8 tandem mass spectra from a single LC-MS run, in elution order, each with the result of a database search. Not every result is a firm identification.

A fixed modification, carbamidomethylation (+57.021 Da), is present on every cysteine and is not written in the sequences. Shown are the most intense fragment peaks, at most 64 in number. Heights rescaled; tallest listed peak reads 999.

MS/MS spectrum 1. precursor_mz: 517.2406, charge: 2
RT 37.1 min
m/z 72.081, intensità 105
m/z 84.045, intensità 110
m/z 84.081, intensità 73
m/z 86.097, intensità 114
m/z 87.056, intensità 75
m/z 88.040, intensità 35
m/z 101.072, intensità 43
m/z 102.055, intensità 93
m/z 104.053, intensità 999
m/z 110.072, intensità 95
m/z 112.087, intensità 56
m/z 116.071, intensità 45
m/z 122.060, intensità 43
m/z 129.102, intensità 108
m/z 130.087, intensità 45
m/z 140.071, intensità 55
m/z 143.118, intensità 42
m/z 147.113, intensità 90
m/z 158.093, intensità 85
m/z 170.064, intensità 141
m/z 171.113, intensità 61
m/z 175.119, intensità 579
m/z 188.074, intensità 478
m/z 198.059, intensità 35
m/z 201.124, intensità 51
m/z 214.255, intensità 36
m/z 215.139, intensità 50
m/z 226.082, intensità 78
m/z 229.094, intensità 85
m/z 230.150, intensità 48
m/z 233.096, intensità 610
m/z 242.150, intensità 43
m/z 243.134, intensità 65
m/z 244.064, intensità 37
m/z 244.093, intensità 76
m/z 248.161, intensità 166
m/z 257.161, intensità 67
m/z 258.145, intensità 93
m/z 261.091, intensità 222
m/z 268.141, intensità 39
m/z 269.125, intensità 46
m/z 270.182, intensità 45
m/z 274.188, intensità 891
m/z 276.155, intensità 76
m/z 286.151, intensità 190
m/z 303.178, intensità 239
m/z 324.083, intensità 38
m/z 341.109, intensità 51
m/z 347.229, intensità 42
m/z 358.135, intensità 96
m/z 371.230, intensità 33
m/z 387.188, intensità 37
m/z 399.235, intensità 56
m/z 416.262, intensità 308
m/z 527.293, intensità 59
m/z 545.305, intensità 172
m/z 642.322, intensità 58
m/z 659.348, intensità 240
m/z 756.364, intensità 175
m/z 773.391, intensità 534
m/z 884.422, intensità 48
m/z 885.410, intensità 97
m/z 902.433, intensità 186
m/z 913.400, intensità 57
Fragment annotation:
175.119: y1+
303.178: y2+
416.262: y3+
545.305: y4+
659.348: y5+
773.391: y6+
902.433: y7+
261.091: b2+
158.093: y1-NH3+
286.151: y2-NH3+
399.235: y3-NH3+
527.293: y4-H2O+
642.322: y5-NH3+
756.364: y6-NH3+
884.422: y7-H2O+
885.410: y7-NH3+
233.096: a2+
215.139: int(EL-CO)
226.082: int(EN-H2O)
229.094: int(NN)
242.150: int(LQ)
243.134: int(EL)
244.093: int(EN)
358.135: int(ENN)
84.045: E-H2O immonium
86.097: L/I immonium
87.056: N immonium
101.072: Q immonium
102.055: E immonium
104.053: M immonium
112.087: R-NH3 immonium
Peptide call: MENNELQR
Confidence: 0.99
Elemental formula: C40H68N14O16S
Explained intensity: 64%
Bond coverage: 7 of 7
Measured neutral mass: 1032.467 Da
Order not fixed by the main ion series: none

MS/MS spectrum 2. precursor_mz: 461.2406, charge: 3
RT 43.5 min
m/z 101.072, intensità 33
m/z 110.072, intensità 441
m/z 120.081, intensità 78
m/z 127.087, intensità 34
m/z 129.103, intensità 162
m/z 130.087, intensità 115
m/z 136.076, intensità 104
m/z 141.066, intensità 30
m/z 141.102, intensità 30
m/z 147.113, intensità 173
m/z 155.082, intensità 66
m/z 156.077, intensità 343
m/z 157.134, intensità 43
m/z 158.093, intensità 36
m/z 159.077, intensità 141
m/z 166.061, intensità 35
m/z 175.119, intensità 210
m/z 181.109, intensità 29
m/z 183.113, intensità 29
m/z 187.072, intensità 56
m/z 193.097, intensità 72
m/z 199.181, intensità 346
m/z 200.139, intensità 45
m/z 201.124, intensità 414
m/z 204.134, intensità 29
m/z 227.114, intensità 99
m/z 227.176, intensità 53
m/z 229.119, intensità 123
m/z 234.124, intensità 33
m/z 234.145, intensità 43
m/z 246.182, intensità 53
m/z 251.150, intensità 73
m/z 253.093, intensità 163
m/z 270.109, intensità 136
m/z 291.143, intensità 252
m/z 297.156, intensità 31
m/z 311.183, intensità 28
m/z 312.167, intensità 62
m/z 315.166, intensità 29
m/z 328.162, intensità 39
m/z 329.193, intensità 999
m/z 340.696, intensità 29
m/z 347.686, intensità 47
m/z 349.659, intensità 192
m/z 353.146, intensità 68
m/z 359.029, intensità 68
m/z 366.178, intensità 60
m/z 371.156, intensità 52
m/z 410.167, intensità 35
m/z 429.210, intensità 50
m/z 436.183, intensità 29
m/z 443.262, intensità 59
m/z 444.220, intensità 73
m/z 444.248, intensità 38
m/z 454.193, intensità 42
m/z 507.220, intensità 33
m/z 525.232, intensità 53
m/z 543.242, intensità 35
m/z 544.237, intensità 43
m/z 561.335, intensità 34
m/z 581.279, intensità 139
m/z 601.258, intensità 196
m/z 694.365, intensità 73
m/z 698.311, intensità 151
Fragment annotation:
147.113: y1+
246.182: y2+
187.072: b2+
129.103: y1-H2O+
130.087: y1-NH3+
698.311: b7-NH3+
159.077: a2+
101.072: Q immonium
110.072: H immonium
Peptide call: DALATQDHNAVVK
Confidence: 0.90
Elemental formula: C58H96N18O21
Explained intensity: 19%
Bond coverage: 3 of 12
Measured neutral mass: 1380.700 Da
Order not fixed by the main ion series: D1-A2, L3-V11

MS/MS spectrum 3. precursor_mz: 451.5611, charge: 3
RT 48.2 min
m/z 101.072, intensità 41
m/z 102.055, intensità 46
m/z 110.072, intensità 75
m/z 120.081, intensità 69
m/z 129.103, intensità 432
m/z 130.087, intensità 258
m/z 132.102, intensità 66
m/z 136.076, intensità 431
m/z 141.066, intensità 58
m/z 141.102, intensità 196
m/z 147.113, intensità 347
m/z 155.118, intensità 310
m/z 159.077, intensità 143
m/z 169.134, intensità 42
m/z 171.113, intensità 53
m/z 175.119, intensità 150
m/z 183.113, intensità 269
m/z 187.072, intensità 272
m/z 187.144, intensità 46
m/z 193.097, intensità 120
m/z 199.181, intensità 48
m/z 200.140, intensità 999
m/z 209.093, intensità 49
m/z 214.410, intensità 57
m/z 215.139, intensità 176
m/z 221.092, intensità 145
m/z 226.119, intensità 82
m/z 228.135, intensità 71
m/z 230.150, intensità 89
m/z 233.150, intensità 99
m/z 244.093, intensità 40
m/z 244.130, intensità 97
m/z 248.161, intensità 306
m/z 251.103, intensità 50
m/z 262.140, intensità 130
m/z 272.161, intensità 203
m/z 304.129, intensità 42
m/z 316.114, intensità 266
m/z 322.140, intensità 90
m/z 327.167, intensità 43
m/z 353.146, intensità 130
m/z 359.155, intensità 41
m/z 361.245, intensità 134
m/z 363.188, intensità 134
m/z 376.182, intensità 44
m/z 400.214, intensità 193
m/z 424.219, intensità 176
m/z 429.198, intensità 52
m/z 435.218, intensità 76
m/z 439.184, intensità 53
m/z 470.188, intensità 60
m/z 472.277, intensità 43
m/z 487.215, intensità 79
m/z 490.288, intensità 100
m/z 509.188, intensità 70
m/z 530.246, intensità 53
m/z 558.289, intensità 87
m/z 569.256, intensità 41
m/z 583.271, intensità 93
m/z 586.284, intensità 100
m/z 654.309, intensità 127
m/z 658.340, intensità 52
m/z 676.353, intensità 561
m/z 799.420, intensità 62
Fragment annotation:
147.113: y1+
262.140: y2+
363.188: y3+
583.271: y5+
654.309: y6+
244.130: b2+
359.155: b3+
487.215: b4+
586.284: b5+
129.103: y1-H2O+
130.087: y1-NH3+
226.119: b2-H2O+
470.188: b4-NH3+
569.256: b5-NH3+
558.289: a5+
304.129: int(GYT-H2O)
322.140: int(GYT)
101.072: Q immonium
136.076: Y immonium
Peptide call: KDDQVLAGYTDK
Confidence: 0.99
Elemental formula: C58H93N15O22
Explained intensity: 30%
Bond coverage: 9 of 11
Protein match: tRNA-2-methylthio-N(6)-dimethylallyladenosine synthase (miaB, Q99UI1)
Position in protein: 459-470
Measured neutral mass: 1351.661 Da
Order not fixed by the main ion series: K1-D2, G8-Y9

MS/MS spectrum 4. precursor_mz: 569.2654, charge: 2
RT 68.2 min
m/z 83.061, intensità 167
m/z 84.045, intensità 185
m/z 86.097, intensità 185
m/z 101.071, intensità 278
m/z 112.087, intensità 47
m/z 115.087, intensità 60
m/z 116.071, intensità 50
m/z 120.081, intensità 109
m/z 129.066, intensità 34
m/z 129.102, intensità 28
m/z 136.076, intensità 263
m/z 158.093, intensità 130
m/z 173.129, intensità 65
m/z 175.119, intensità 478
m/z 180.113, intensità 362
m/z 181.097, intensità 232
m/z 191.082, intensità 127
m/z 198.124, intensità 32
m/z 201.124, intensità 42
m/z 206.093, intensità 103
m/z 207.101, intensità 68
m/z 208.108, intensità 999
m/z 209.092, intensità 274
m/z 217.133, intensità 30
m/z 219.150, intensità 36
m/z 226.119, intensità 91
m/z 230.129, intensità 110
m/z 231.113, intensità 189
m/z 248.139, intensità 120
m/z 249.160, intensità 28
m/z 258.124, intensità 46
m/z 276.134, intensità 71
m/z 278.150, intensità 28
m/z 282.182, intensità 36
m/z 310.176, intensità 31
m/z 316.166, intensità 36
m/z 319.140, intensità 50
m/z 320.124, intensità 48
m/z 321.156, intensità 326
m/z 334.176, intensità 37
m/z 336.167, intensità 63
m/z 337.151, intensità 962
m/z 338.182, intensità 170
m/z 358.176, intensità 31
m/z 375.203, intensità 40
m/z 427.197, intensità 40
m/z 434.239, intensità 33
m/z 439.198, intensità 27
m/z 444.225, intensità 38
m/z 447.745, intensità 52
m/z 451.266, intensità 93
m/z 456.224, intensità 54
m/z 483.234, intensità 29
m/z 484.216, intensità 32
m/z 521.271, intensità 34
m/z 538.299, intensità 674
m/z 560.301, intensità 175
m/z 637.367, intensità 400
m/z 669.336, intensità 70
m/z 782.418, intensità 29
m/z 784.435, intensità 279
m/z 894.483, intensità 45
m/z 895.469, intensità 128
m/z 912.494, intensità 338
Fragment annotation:
310.176: y2+
129.102: y1-H2O+
84.045: E-H2O immonium
120.081: F immonium
136.076: Y immonium
Peptide call: GEPFYAYYK
Confidence: 0.60
Measured neutral mass: 1136.516 Da

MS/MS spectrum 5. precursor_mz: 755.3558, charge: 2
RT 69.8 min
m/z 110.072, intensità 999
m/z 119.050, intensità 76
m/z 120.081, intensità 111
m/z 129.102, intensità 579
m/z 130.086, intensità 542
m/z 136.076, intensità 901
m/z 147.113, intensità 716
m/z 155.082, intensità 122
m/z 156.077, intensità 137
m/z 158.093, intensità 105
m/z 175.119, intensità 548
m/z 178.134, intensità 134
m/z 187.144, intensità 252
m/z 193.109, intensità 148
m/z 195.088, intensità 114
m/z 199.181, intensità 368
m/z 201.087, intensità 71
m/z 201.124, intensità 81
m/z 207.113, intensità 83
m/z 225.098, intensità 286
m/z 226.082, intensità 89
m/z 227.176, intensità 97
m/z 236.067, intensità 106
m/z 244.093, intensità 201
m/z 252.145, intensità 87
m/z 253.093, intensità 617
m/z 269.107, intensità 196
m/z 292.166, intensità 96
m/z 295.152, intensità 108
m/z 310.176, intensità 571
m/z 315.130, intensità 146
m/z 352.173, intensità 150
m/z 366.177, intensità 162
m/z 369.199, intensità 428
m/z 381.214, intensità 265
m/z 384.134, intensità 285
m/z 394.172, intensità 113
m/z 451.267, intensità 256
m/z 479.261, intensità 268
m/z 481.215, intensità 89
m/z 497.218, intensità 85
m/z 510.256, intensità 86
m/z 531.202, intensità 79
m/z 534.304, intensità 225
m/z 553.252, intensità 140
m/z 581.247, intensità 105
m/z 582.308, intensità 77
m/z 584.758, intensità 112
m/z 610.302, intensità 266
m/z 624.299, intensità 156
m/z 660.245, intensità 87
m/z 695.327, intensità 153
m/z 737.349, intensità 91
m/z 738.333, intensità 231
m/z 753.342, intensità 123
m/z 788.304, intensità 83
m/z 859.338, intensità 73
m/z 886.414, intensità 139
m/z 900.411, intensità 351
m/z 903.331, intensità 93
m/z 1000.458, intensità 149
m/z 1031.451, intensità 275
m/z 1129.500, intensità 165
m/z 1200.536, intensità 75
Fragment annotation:
147.113: y1+
310.176: y2+
381.214: y3+
510.256: y4+
624.299: y5+
753.342: y6+
900.411: y7+
1031.451: y8+
584.758: y9++
227.176: b2+
479.261: b4+
610.302: b5+
886.414: b7+
1000.458: b8+
1129.500: b9+
1200.536: b10+
129.102: y1-H2O+
130.086: y1-NH3+
292.166: y2-H2O+
199.181: a2+
451.267: a4+
582.308: a5+
201.087: int(EA)
225.098: int(DH-CO)
226.082: int(EN-H2O)
244.093: int(EN)
253.093: int(DH)
269.107: int(HM)
315.130: int(NEA)
366.177: int(LDH)
384.134: int(DHM)
497.218: int(LDHM)
531.202: int(DHMF)
110.072: H immonium
120.081: F immonium
136.076: Y immonium
Peptide call: LLDHMFENEAYK
Confidence: 0.99
Elemental formula: C68H100N16O21S
Explained intensity: 71%
Bond coverage: 10 of 11
Measured neutral mass: 1508.697 Da
Order not fixed by the main ion series: none

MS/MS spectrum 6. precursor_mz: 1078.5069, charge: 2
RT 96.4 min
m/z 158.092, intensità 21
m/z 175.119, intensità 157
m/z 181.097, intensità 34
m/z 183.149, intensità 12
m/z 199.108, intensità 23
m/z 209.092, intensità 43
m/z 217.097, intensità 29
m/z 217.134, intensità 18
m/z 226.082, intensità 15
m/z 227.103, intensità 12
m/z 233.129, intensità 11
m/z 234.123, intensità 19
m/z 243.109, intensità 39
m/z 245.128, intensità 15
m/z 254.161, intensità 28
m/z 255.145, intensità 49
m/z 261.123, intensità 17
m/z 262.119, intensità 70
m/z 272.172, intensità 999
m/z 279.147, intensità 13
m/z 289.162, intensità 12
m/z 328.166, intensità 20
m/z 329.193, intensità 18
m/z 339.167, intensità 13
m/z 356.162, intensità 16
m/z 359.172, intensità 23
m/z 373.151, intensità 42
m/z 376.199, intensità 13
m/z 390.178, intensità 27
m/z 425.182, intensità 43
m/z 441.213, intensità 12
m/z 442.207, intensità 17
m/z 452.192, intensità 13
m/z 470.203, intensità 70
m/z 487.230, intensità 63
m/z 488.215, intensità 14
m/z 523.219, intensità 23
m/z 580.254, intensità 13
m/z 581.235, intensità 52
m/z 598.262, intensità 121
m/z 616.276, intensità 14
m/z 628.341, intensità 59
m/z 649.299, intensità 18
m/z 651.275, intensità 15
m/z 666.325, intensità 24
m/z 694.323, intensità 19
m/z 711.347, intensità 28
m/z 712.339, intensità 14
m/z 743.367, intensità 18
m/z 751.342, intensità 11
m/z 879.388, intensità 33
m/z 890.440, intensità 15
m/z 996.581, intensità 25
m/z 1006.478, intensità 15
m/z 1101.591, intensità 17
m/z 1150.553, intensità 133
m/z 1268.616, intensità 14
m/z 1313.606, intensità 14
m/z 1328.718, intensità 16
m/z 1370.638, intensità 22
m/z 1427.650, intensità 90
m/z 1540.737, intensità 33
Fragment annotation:
175.119: y1+
272.172: y2+
628.341: y5+
743.367: y6+
890.440: y7+
1150.553: y9+
1313.606: y10+
1370.638: y11+
1427.650: y12+
1540.737: y13+
227.103: b2+
488.215: b4+
616.276: b5+
158.092: y1-NH3+
254.161: y2-H2O+
255.145: y2-NH3+
209.092: b2-H2O+
356.162: b3-H2O+
470.203: b4-H2O+
598.262: b5-H2O+
711.347: b6-H2O+
199.108: a2+
217.134: int(PF-CO)
233.129: int(YP-CO)
234.123: int(FN-CO)
243.109: int(NQ)
245.128: int(PF)
261.123: int(YP)
262.119: int(FN)
359.172: int(PFN)
390.178: int(FNQ)
487.230: int(PFNQ)
523.219: int(PYFD)
651.275: int(PYFDQ)
Peptide call: EPFNQLGGYPYFDQIDPR
Confidence: 0.99
Elemental formula: C100H138N24O30
Explained intensity: 80%
Bond coverage: 12 of 17
Measured neutral mass: 2154.999 Da
Order not fixed by the main ion series: E1-P2, F3-N4, P10-Y11, Q14-D16

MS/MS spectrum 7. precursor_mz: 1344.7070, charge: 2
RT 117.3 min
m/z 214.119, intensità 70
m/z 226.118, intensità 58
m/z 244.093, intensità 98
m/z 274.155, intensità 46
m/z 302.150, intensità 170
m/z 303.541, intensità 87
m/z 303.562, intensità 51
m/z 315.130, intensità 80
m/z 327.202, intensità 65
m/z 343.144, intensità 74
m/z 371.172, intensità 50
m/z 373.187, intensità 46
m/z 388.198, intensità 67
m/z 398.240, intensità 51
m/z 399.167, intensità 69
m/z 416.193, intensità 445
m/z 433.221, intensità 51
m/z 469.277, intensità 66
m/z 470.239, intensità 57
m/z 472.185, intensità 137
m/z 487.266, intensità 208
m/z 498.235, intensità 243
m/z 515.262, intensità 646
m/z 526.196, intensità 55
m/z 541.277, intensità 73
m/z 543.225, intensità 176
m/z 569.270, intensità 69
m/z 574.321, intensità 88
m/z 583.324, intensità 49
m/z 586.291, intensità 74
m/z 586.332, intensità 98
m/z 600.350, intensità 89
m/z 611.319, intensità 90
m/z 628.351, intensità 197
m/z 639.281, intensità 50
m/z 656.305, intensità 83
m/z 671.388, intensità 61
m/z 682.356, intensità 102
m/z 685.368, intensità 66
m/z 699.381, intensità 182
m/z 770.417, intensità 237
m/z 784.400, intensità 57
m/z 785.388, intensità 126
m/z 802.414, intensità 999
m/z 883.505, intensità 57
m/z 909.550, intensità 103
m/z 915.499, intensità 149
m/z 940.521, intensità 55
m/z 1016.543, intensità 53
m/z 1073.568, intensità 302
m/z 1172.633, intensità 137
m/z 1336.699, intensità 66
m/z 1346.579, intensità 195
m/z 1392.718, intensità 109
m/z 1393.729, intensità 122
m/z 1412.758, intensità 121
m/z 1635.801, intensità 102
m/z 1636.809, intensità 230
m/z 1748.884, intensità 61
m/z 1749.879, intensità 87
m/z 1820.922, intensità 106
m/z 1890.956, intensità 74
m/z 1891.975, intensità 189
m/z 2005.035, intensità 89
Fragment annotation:
574.321: y5+
802.414: y7+
915.499: y8+
1016.543: y9+
1073.568: y10+
1172.633: y11+
1392.718: y13+
1635.801: y15+
1748.884: y16+
1890.956: y18+
586.291: b6+
685.368: b7+
940.521: b10+
784.400: y7-H2O+
785.388: y7-NH3+
569.270: b6-NH3+
1336.699: b14-NH3+
302.150: int(PGF)
315.130: int(NEA)
327.202: int(NVI)
343.144: int(PMN)
398.240: int(NVIA)
416.193: int(PGFN)
472.185: int(PMNE)
515.262: int(PGFNV)
543.225: int(PMNEA)
656.305: int(PMNEAL)
1393.729: y13+ isotope
1749.879: y16+ isotope
Peptide call: AVPGFNVIAAINEGYVGTLPMNEALK
Confidence: 0.90
Elemental formula: C122H194N30O36S
Explained intensity: 56%
Bond coverage: 12 of 25
Protein match: Uncharacterized protein SAV1409 (SAV1409, Q99U78)
Position in protein: 136-161
Measured neutral mass: 2687.399 Da
Order not fixed by the main ion series: A1-N6, N12-E13, G14-Y15, P20-M21, N22-K26

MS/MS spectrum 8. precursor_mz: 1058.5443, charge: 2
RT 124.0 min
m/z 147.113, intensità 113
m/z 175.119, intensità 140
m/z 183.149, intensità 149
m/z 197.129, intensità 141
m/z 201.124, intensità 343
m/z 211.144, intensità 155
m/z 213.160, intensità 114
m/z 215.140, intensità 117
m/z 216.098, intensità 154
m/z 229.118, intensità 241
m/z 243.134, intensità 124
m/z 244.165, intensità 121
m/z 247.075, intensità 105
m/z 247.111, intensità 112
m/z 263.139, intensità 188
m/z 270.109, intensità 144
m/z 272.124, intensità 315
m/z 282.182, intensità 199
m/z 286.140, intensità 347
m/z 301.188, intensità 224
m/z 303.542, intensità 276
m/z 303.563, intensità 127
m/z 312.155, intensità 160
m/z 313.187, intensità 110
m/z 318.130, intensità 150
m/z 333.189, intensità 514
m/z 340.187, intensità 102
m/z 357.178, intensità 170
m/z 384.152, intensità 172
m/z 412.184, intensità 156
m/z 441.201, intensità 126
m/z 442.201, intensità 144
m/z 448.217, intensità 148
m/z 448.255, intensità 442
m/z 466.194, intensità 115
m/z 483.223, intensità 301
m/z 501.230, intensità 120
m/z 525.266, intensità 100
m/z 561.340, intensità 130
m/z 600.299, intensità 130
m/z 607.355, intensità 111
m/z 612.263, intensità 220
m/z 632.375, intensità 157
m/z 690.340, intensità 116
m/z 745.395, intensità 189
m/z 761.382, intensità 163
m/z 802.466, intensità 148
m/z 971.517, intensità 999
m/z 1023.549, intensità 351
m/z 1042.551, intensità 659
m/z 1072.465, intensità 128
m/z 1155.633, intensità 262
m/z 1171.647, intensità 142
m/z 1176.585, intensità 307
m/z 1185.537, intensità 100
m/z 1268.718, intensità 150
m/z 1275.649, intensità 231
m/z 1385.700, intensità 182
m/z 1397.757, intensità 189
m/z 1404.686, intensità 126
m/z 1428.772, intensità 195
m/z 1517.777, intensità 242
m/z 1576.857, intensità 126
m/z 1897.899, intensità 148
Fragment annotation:
147.113: y1+
244.165: y2+
301.188: y3+
448.255: y4+
561.340: y5+
632.375: y6+
1176.585: y11+
1275.649: y12+
1404.686: y13+
1517.777: y14+
483.223: b6-NH3+
Peptide call: NLGASGVLEVGNNMQAIFGPK
Confidence: 0.99
Elemental formula: C92H150N26O29S
Explained intensity: 19%
Bond coverage: 10 of 20
Protein match: PTS system transporter subunit IIABC (ptsG_1, A0AAX2MJ33)
Position in protein: 468-488
Measured neutral mass: 2115.074 Da
Order not fixed by the main ion series: N1-V7, G11-Q15

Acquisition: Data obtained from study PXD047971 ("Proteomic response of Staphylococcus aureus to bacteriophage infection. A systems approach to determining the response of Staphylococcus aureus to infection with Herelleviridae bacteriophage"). Organism: Staphylococcus aureus. Experimental condition: strain: SA191REV (sequence type 239); material: cells; medium: LB. The protein sample was treated with trypsin for digestion. The measurements were made on Q Exactive HF.